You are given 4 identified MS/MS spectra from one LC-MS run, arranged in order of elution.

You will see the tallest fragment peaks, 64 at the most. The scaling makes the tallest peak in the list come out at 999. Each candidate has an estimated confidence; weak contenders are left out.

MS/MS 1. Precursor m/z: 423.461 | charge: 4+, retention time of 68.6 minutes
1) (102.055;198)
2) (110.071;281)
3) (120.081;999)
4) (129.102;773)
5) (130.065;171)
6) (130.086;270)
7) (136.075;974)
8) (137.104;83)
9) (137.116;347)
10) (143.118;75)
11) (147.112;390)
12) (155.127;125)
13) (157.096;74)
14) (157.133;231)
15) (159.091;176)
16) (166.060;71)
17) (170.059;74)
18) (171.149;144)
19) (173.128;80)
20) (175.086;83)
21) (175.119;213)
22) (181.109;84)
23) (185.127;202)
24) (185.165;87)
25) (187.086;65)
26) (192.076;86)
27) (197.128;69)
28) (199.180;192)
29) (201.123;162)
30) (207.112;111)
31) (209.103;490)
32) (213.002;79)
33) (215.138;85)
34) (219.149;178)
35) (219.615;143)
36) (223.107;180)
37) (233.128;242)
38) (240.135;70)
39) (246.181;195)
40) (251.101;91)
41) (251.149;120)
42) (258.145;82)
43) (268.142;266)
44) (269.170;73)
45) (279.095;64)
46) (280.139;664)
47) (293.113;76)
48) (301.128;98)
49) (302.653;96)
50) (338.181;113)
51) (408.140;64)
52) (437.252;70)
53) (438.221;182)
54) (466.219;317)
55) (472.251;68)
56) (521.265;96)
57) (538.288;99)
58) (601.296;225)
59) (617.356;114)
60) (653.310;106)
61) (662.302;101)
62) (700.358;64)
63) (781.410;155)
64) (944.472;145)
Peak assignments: 147.112 [y1 +K], 246.181 [y2 +V], 538.288 [y4 +YE], 653.310 [y5 +D], 781.410 [y6 +K], 944.472 [y7 +Y], 521.265 [y8++ +P], 209.103 [b2 +AH], 280.139 [b3 +A], 466.219 [b4 +W], 129.102 [y1-H2O], 130.086 [y1-NH3], 181.109 [a2], 438.221 [a4], 408.140 [DYE internal], 102.055 [imm E], 110.071 [imm H], 136.075 [imm Y], 159.091 [imm W]
Best match: AHAWPSPYKDYEVK, probability 99%

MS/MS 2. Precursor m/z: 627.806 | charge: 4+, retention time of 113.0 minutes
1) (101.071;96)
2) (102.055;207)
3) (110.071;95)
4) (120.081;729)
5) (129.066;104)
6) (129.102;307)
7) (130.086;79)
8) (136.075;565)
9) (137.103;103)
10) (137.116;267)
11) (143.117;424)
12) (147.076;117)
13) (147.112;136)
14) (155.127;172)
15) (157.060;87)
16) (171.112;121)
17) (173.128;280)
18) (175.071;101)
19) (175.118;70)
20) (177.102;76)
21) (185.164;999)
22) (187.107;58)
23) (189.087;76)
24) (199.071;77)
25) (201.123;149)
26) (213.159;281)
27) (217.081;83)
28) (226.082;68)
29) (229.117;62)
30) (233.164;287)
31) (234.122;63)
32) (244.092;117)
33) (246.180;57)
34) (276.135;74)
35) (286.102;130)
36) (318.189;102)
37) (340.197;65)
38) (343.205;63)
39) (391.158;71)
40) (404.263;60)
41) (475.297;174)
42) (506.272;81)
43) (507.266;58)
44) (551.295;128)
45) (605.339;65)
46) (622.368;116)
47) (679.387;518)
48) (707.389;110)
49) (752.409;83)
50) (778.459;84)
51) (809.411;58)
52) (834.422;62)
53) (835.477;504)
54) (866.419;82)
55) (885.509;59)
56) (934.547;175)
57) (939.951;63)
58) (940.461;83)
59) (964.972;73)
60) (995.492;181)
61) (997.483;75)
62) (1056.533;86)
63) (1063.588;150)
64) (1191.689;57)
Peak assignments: 147.112 [y1 +K], 404.263 [y3 +TR], 475.297 [y4 +A], 622.368 [y5 +F], 679.387 [y6 +G], 340.197 [y6++], 778.459 [y7 +V], 835.477 [y8 +G], 934.547 [y9 +V], 1063.588 [y10 +E], 1191.689 [y11 +K], 866.419 [y15++], 939.951 [y16++ +F], 213.159 [b2 +LV], 129.102 [y1-H2O], 130.086 [y1-NH3], 605.339 [y5-NH3], 834.422 [y15-CH4SO++], 185.164 [a2], 147.076 [SS-CO internal], 157.060 [SS-H2O internal], 175.071 [SS internal], 187.107 [VS internal], 189.087 [SE-CO internal], 199.071 [SE-H2O internal], 201.123 [EV-CO internal], 217.081 [SE internal], 226.082 [EN-H2O internal], 229.117 [EV internal], 244.092 [EN internal], 276.135 [M[+15.9949]K internal], 391.158 [ENF internal], 102.055 [imm E], 120.081 [imm F], 136.075 [imm Y], 940.461 [y16++ M+1]
Best match: LVSSENFDDYM[+15.9949]KEVGVGFATRK, probability 99%

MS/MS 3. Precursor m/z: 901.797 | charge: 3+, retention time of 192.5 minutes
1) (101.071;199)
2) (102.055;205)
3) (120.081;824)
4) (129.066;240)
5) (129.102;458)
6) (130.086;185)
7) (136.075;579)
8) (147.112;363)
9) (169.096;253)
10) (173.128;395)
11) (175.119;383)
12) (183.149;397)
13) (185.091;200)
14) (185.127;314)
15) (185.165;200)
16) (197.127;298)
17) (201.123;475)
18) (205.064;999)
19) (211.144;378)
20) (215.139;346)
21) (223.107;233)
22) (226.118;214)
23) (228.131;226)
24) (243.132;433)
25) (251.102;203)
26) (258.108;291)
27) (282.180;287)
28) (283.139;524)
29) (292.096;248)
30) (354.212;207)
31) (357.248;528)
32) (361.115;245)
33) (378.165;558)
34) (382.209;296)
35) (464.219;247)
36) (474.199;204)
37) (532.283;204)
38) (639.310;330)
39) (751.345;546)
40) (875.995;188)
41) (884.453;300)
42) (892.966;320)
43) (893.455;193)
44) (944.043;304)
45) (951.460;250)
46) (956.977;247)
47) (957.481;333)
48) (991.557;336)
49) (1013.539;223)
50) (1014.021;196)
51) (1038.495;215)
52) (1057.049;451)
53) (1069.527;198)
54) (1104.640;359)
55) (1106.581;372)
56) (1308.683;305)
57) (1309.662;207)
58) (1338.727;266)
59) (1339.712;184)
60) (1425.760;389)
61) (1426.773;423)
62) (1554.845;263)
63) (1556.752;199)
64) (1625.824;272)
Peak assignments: 147.112 [y1 +K], 357.248 [y3 +PL], 991.557 [y8], 1104.640 [y9 +L], 1338.727 [y11 +SF], 1425.760 [y12 +S], 1554.845 [y13 +E], 1625.824 [y14 +A], 956.977 [y17++ +ESA], 1013.539 [y18++ +I], 1057.049 [y19++ +S], 1106.581 [y20++ +V], 205.064 [b2 +M[+15.9949]G], 292.096 [b3 +S], 129.102 [y1-H2O], 130.086 [y1-NH3], 361.115 [b4-H2O], 474.199 [b5-H2O], 102.055 [imm E], 120.081 [imm F], 136.075 [imm Y], 957.481 [y17++ M+1], 1426.773 [y12 M+1]
Best match: M[+15.9949]GSSLVSIESAAESSFLSYRVEPLK, probability 99%

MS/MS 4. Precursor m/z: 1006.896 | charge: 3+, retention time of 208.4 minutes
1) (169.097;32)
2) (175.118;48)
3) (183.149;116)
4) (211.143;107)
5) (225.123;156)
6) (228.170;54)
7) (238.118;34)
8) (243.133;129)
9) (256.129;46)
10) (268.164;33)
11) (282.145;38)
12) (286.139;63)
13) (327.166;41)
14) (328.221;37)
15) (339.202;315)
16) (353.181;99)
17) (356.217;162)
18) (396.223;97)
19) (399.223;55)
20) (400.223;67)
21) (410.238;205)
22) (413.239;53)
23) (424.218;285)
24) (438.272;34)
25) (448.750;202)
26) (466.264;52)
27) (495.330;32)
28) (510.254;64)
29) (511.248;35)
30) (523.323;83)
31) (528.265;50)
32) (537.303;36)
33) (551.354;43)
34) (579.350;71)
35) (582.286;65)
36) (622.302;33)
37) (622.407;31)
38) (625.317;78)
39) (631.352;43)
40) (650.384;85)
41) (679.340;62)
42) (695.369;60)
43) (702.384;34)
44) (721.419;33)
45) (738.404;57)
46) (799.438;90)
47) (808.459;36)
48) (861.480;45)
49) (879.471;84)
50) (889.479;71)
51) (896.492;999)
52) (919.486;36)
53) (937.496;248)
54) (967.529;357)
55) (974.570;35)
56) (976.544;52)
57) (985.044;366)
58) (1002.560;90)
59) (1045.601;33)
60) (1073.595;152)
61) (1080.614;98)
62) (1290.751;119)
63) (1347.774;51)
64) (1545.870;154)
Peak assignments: 175.118 [y1 +R], 631.352 [y6], 702.384 [y7 +A], 799.438 [y8 +P], 400.223 [y8++], 896.492 [y9 +P], 448.750 [y9++], 967.529 [y10 +A], 1080.614 [y11 +L], 1290.751 [y13 +PL], 1347.774 [y14 +G], 1545.870 [y16 +PT], 985.044 [y21++], 243.133 [b2 +[+42.0106]-SL], 356.217 [b3 +L], 413.239 [b4 +G], 528.265 [b5 +D], 625.317 [b6 +P], 738.404 [b7 +L], 937.496 [b9 +QA], 879.471 [y9-NH3], 225.123 [b2-H2O], 510.254 [b5-H2O], 919.486 [b9-H2O], 328.221 [a3], 169.097 [AP internal], 183.149 [PL-CO internal], 211.143 [PL internal], 238.118 [PSA-H2O internal], 256.129 [PSA internal], 268.164 [GPL internal], 282.145 [PPS internal], 286.139 [LGD internal], 327.166 [PSAA internal], 339.202 [PLQ internal], 353.181 [PPSA internal], 399.223 [LLGD internal], 410.238 [PLQA internal], 424.218 [PPSAA internal], 466.264 [PTGPL internal], 523.323 [PLQAL internal], 579.350 [PTGPLL internal]
Best match: [+42.0106]-SLLGDPLQALPPSAAPTGPLLAPPAGATLNR, probability 99%

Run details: Species: Homo sapiens. Conditions of this sample: material: breast tumour tissue (FFPE) spiked with super-SILAC mix. Digest: trypsin. The fragments were produced by HCD.